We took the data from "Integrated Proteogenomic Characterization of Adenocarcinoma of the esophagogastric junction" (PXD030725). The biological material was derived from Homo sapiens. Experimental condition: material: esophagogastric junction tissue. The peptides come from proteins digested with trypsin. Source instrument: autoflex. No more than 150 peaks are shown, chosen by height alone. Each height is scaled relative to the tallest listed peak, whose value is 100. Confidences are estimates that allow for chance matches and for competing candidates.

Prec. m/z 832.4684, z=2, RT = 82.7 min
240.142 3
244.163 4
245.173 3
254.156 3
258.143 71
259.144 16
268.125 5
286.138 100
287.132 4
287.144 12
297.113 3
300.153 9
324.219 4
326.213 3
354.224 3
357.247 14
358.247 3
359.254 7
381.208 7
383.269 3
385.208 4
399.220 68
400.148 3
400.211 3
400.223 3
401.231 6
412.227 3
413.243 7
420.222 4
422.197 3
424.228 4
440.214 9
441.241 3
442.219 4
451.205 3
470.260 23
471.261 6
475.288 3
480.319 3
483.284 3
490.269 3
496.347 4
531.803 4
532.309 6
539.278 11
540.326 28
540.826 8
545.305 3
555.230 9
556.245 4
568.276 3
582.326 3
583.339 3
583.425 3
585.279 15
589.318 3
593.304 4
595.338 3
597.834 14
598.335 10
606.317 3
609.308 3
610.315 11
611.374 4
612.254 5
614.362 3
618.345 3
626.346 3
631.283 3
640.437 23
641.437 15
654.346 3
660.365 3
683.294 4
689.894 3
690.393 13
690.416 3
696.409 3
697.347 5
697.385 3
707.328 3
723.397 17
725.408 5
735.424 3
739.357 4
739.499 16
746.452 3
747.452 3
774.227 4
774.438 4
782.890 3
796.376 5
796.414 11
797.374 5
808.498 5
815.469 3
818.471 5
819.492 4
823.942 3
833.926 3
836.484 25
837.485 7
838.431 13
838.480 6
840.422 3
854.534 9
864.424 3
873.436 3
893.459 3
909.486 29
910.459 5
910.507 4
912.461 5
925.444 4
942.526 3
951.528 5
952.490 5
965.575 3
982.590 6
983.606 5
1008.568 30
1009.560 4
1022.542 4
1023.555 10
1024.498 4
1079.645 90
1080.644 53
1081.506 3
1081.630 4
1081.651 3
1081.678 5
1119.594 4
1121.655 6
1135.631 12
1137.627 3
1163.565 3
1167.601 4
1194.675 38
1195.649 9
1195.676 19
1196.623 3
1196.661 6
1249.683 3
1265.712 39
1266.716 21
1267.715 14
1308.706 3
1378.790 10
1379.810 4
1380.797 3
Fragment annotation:
  244.163 y(2)
  258.143 a(2)
  259.144 a(2) iso1
  268.125 b(2)-H2O
  286.138 b(2)
  287.144 b(2) iso1
  300.153 LAD internal
  357.247 y(3)
  358.247 y(3) iso1
  381.208 b(3)-H2O
  385.208 DVGL internal
  399.220 b(3)
  400.223 b(3) iso1
  440.214 PQDV internal
  470.260 b(4)
  471.261 b(4) iso1
  483.284 y(9)-NH3(2+)
  531.803 y(10)-NH3(2+)
  540.326 y(10)(2+)
  540.826 y(10)(2+) iso1
  583.425 y(5)
  585.279 b(5)
  589.318 y(11)-NH3(2+)
  597.834 y(11)(2+)
  598.335 y(11)(2+) iso1
  610.315 PQDVGL internal
  640.437 y(6)
  641.437 y(6) iso1
  689.894 y(13)(2+)
  739.499 y(7)
  746.452 y(14)(2+)
  823.942 p-NH3(2+)
  854.534 y(8)
  925.444 b(8)
  965.575 y(9)-NH3
  982.590 y(9)
  1024.498 b(9)
  1079.645 y(10)
  1080.644 y(10) iso1
  1081.506 b(10)
  1081.651 y(10) iso2
  1194.675 y(11)
  1195.676 y(11) iso1
  1265.712 y(12)
  1266.716 y(12) iso1
  1267.715 y(12) iso2
  1378.790 y(13)
Peptide candidates:
1. (+57.02)-DLLADPQDVGLLLPK, more likely than not, 70%
Neutral mass: 1662.922 Da